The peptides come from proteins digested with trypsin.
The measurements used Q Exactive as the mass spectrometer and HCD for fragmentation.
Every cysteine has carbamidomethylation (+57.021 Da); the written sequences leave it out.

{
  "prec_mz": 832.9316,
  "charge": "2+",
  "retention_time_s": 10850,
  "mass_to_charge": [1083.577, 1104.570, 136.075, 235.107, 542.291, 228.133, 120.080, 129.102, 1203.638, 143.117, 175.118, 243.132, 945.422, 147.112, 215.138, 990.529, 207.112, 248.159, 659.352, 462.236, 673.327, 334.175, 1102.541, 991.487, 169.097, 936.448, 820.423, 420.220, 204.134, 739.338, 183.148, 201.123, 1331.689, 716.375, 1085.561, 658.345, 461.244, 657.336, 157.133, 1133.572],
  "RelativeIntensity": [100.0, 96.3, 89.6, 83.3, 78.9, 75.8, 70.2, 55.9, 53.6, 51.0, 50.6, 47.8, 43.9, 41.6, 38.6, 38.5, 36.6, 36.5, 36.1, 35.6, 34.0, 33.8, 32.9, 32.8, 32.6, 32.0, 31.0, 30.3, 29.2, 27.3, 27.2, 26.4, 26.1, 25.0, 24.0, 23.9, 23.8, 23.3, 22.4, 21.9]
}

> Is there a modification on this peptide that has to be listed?
No reportable modification.

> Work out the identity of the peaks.
y1 = 147.112, y2 = 248.159, y7 = 820.423, y9 = 990.529, y10 = 1104.570, y11 = 1203.638, y12 = 1331.689, b2 = 235.107, b3 = 334.175, b4 = 462.236, y1-H2O = 129.102, b6-H2O = 657.336, a2 = 207.112, imm(Y) = 136.075

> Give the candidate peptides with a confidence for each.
{"YAVQVNGLDCLAITK": "90%"}

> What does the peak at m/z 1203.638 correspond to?
m/z 1203.638 is y11: the last 11 residues (VNGLDCLAITK), charge 1+.